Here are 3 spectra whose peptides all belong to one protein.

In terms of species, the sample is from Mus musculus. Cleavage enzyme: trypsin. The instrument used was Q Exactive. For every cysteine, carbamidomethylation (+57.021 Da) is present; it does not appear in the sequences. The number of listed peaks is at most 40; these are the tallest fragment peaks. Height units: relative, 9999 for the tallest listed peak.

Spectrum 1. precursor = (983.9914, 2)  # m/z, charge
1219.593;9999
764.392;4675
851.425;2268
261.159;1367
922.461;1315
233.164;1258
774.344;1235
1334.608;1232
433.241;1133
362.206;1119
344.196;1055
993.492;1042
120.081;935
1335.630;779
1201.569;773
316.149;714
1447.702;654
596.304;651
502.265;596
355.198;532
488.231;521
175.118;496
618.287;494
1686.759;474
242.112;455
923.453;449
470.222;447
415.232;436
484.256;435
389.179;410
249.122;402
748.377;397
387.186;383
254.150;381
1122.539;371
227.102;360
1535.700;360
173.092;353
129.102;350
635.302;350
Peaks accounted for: 596.304 = y5, 764.392 = y7 +PA, 851.425 = y8 +S, 922.461 = y9 +A, 993.492 = y10 +A, 1122.539 = y11 +E, 1219.593 = y12 +P, 1334.608 = y13 +D, 1447.702 = y14 +L, 261.159 = b2 +IF, 362.206 = b3 +T, 433.241 = b4 +A, 748.377 = b7 +SLD, 129.102 = y1-H2O, 1201.569 = y12-H2O, 344.196 = b3-H2O, 415.232 = b4-H2O, 502.265 = b5-H2O, 233.164 = a2, 173.092 = internal-TA, 227.102 = internal-PE, 249.122 = internal-FT, 316.149 = internal-SLD, 387.186 = internal-ASLD, 618.287 = internal-PAYSQA, 120.081 = Imm-F
Shortlist: {"IFTASLDPEAASPAYSQAK": "very strong"}

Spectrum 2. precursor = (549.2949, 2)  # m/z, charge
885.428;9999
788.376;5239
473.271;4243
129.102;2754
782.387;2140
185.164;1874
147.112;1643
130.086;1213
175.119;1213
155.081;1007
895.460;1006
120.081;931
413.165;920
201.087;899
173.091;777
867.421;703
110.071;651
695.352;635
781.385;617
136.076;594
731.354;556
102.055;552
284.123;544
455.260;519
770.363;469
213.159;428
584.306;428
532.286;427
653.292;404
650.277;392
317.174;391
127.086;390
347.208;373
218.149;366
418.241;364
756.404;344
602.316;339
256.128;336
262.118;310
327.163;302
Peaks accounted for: 147.112 = y1 +K, 218.149 = y2 +A, 473.271 = y5 +PGT, 602.316 = y6 +E, 731.354 = y7 +E, 788.376 = y8 +G, 885.428 = y9 +P, 213.159 = b2 +VL, 129.102 = y1-H2O, 130.086 = y1-NH3, 455.260 = y5-H2O, 584.306 = y6-H2O, 770.363 = y8-H2O, 867.421 = y9-H2O, 185.164 = a2, 127.086 = internal-PG-CO, 155.081 = internal-PG, 173.091 = internal-TA, 256.128 = internal-PGT, 284.123 = internal-PGE, 327.163 = internal-PGTA, 413.165 = internal-PGEE, 102.055 = Imm-E
Shortlist: {"VLPGEEPGTAK": "very strong"}

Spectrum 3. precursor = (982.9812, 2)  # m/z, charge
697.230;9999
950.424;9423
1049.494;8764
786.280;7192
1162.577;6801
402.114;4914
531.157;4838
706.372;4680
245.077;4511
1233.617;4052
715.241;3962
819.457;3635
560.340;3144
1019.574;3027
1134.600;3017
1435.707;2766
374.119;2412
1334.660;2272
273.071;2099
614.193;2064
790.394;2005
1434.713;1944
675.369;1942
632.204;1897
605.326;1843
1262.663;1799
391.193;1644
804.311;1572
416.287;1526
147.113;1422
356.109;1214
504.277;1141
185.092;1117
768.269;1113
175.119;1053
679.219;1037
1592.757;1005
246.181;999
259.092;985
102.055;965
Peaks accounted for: 175.119 = y1 +R, 391.193 = y3 +SE, 504.277 = y4 +L, 605.326 = y5 +T, 706.372 = y6 +T, 819.457 = y7 +L, 1019.574 = y9 +SL, 1134.600 = y10 +D, 1262.663 = y11 +Q, 1434.713 = y13 +GD, 102.055 = Imm-E, 1435.707 = y13 isotope
Shortlist: {"DSIGGTGDQDSLLTTLSER": "strong"}

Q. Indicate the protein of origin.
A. Unconventional myosin-XVIIIa (Myo18a, A0A4Y5WWJ7).